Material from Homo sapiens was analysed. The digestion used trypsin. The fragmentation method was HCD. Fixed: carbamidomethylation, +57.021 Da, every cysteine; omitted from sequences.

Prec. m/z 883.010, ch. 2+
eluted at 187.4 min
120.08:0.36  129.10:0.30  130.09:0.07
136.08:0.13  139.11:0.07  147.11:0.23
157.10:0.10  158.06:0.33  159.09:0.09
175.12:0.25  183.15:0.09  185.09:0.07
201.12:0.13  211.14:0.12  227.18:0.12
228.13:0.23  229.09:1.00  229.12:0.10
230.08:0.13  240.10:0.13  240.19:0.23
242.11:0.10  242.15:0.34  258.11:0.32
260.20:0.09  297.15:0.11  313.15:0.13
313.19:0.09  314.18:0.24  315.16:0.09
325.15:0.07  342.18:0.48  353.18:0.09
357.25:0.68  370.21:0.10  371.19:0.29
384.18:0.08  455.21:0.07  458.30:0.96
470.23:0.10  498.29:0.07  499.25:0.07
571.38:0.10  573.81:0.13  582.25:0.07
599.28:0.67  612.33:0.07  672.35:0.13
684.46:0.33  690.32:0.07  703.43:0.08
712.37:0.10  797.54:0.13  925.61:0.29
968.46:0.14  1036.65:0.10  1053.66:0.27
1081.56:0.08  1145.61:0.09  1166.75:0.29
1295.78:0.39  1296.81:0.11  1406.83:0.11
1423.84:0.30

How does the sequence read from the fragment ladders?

The precursor's neutral mass is 1764.005 Da, given m/z 883.010 and charge 2+.

With water plus a proton (19.018) as the starting point, the y ladder from the C-terminus reads:
y1 147.11: +128.09 = K
y2 260.20: +113.09 = L/I
y3 357.25: +97.05 = P
y4 458.30: +101.05 = T
y5 571.38: +113.08 = L/I
y6 684.46: +113.08 = L/I
y7 797.54: +113.08 = L/I
y8 925.61: +128.07 = Q
y9 1053.66: +128.05 = Q
y10 1166.75: +113.09 = L/I
y11 1295.78: +129.03 = E
y12 1423.84: +128.06 = Q
MH+ exceeds the last y ion by 341.17, corresponding to an unresolved gap

From the N-terminus, the b series, with one proton (1.007) as its origin:
b1 158.06: +157.05 = N with the terminal +43.01
b2 229.09: +71.03 = A
b3 342.18: +113.09 = L/I
b4 470.23: +128.05 = Q
b5 599.28: +129.05 = E
b6 712.37: +113.09 = L/I
b 1081.56: +369.19 = an unresolved gap

Result: [Carbamyl]-NALQELQQIIITPIK, 1764.015 Da (calculated). Note that the steps do not separate L from I.

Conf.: almost certain
Explained peaks: 129.10: y1-H2O, 130.09: y1-NH3, 147.11: y1, 158.06: b1, 183.15: int(PI-CO), 211.14: int(PI), 227.18: int(II), 229.09: b2, 240.10: int(QE-H2O), 242.15: int(LQ), 258.11: int(QE), 260.20: y2, 313.19: int(ALQ), 314.18: a3, 325.15: b3-NH3, 342.18: b3, 357.25: y3, 370.21: int(LQQ), 371.19: int(LQE), 458.30: y4, 470.23: b4, 499.25: int(QELQ), 571.38: y5, 582.25: b5-NH3, 599.28: b5, 684.46: y6, 703.43: y12-H2O^2+, 712.37: b6, 797.54: y7, 925.61: y8, 968.46: b8, 1036.65: y9-NH3, 1053.66: y9, 1081.56: b9, 1166.75: y10, 1295.78: y11, 1406.83: y12-NH3, 1423.84: y12